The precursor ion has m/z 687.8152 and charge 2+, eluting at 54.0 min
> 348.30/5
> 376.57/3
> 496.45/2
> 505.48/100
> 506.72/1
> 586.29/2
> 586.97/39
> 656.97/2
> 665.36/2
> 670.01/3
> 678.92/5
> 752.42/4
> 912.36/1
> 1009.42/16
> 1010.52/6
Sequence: TTYPC(cam)SC(cam)EK(tmt) - high, 99%
Molecular formula: C54[13C]4H92N13[15N]O20S2 | Matched intensity: 95% | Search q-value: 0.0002 | Protein match: CD82 antigen (Cd82, P40237) | Location: 170-178 | Neutral mass: 1373.616 Da | Stretches of unproven order: C7-K9
Fragment matches:
m/z 348.30: b3-H2O+
m/z 496.45: y6-H2O++
m/z 505.48: y2+ or y6++
m/z 586.97: y7++
m/z 665.36: y3+
m/z 678.92: precursor-H2O++
m/z 752.42: y4+
m/z 912.36: y5+
m/z 1009.42: y6+
m/z 1010.52: y6+ iso1

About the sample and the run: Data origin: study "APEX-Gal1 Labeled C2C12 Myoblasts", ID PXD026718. The sample was taken from Mus musculus. The sample: strain: C2C12; material: myoblast cells; treatment: APEX-galectin-1 proximity labeling; extract: streptavidin enrichment of biotinylated proteins. Enzyme used for proteolysis: trypsin. Recorded with CID fragmentation (instrument: Orbitrap Fusion). Low-resolution MS/MS; allow 0.5 m/z on fragment masses.